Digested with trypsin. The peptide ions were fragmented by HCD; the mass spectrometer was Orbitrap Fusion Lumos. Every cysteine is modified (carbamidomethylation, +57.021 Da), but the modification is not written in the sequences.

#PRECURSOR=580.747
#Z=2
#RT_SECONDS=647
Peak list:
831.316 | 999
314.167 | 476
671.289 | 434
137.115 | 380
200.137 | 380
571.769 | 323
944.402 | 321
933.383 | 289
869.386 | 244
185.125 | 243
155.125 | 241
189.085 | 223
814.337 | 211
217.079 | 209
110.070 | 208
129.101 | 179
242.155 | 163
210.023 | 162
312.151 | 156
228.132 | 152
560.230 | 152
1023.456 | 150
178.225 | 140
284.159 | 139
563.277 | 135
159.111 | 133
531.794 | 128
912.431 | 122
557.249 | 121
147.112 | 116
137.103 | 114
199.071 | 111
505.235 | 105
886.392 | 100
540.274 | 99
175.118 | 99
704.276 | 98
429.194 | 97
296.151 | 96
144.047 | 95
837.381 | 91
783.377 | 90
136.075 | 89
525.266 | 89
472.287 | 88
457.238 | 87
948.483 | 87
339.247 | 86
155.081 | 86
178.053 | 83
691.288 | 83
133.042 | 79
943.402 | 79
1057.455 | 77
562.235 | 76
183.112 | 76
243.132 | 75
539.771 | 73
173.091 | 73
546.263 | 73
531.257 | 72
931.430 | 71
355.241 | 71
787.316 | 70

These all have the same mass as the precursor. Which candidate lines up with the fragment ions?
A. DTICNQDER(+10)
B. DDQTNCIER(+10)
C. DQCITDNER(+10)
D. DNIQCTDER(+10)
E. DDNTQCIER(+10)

Select A (DTICNQDER(+10)). A count of matched b and y ions gives 8 for A, 2 for B, 2 for C, 4 for D and 2 for E.

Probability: 0.99
Marked peaks: {"133.042": "Imm-C(cam)", "185.125": "y1", "189.085": "a2", "199.071": "b2-H2O", "217.079": "b2", "312.151": "b3-H2O", "314.167": "y2", "429.194": "y3", "557.249": "y4", "671.289": "y5", "831.316": "y6", "944.402": "y7"}